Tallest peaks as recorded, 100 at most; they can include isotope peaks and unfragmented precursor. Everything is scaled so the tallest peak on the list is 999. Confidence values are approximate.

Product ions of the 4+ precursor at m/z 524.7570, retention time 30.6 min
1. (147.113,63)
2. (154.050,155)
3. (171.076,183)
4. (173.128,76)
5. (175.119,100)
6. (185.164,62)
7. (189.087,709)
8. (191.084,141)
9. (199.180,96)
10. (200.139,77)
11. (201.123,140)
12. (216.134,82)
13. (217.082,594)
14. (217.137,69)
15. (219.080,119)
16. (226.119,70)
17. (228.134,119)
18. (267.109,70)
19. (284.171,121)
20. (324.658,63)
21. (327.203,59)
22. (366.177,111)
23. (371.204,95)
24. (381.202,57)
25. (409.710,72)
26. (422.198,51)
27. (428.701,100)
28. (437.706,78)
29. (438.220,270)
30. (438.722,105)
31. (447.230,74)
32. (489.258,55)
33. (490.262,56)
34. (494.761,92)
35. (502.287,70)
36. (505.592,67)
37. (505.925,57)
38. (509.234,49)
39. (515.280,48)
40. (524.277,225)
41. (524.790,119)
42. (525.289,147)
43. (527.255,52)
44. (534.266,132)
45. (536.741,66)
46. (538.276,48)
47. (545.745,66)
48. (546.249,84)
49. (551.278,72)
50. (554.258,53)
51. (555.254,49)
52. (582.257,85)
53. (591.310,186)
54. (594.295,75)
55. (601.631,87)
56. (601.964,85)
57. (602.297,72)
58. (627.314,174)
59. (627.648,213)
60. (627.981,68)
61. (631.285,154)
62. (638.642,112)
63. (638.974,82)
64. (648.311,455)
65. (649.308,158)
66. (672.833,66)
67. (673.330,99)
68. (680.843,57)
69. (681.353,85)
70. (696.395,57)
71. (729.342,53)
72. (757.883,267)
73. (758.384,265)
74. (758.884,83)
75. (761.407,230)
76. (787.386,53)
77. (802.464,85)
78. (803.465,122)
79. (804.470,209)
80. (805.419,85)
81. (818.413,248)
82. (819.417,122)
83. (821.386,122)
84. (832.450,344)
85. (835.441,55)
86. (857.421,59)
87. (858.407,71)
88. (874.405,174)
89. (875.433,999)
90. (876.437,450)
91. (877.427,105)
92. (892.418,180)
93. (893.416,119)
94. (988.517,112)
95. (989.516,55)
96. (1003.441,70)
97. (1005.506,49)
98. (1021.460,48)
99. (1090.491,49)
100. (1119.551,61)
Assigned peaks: 147.113 = y1 +K, 284.171 = y2 +H, 371.204 = y3 +S, 534.266 = y4 +Y, 648.311 = y5 +N, 324.658 = y5^2, 381.202 = y6^2 +I, 818.413 = y7 +G, 409.710 = y7^2, 875.433 = y8 +G, 438.220 = y8^2, 988.517 = y9 +I, 494.761 = y9^2, 538.276 = y10^2 +S, 680.843 = y13^2 +PST, 757.883 = y15^2 +PG, 505.592 = y15^3, 551.278 = y16^3 +H, 594.295 = y17^3 +E, 627.314 = y18^3 +V, 217.082 = b2 +SE, 582.257 = b5 +VEH, 1021.460 = b10, 631.285 = y5-17, 857.421 = y8-18, 858.407 = y8-17, 1003.441 = b10-18, 1090.491 = b11-18, 545.745 = b11-18^2, 189.087 = a2, 554.258 = a5, 173.128 = internal SI-28, 200.139 = internal IN-28, 201.123 = internal SI, 228.134 = internal IN, 267.109 = internal EH, 366.177 = internal VEH, 438.722 = y8^2 M+1, 505.925 = y15^3 M+1, 546.249 = b11-18^2 M+1, 627.648 = y18^3 M+1, 627.981 = y18^3 M+2, 649.308 = y5 M+1, 758.384 = y15^2 M+1, 758.884 = y15^2 M+2, 819.417 = y7 M+1, 876.437 = y8 M+1, 989.516 = y9 M+1
Interpretation: SEVEHPGPSTSIGGINYSHK (confidence 99%)
Mass error: +0.9 ppm
Bond coverage: 15 of 19
Residues the ladder does not order: S1-E2, P6-G7, P8-T10

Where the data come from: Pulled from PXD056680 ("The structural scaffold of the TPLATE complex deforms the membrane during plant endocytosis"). The biological material was derived from Arabidopsis thaliana. Digestion was done with trypsin.